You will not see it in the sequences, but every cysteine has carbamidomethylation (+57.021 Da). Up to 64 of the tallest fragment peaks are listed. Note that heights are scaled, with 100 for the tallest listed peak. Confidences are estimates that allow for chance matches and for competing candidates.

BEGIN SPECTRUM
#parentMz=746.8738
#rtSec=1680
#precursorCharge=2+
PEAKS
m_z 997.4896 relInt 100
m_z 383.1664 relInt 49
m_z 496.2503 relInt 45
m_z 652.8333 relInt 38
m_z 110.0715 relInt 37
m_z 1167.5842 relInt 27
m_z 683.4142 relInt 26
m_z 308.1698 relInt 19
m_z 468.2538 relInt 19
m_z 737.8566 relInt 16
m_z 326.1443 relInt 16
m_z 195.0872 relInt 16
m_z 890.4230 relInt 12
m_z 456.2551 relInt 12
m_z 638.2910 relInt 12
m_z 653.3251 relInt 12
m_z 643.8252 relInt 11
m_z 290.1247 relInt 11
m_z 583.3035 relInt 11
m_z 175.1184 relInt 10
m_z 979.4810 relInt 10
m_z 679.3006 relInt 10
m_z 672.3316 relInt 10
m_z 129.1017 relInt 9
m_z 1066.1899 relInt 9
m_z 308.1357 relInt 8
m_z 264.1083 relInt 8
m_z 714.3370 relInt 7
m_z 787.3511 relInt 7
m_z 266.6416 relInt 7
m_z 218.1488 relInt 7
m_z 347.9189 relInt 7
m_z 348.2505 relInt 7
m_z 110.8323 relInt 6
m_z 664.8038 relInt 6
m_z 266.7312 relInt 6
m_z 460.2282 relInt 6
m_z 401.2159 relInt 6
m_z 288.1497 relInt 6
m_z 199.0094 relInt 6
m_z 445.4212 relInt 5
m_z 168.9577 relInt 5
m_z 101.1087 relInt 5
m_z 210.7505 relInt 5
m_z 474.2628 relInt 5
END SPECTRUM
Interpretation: STHGLPIDSEHTAK (prob. 99%)
Error: +0.9 ppm | Explained intensity: 74% | Backbone bonds with an ion: 8 of 13 | Precursor neutral mass: 1491.733 Da | Termini: one end was not made by the enzyme
Labelled peaks: immonium H 110.0715 | y1-H2O 129.1017 | internal HG 195.0872 | y2 218.1488 | b3-H2O 308.1357 | internal HGL 308.1698 | b3 326.1443 | b4 383.1664 | y4 456.2551 | a5 468.2538 | b5 496.2503 | b12 2+ 638.2910 | y12-H2O 2+ 643.8252 | y12 2+ 652.8333 | b13-H2O 2+ 664.8038 | y6 672.3316 | internal PIDSEH 679.3006 | p-H2O 2+ 737.8566 | y7 787.3511 | b9-H2O 890.4230 | y9-H2O 979.4810 | y9 997.4896 | y11 1167.5842

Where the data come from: The sample was obtained from Marchantia polymorpha. The sample: run type: fraction series; material: thallus with rhizoids; pooled conditions: Tak-1, Tak-2, Mpfer-1, Mpmri-1; extract: strong cation exchange fractionation; fraction: SCX fraction 8. Protein cleavage by trypsin. Spectra were acquired by HCD fragmentation; the instrument was Q Exactive Plus.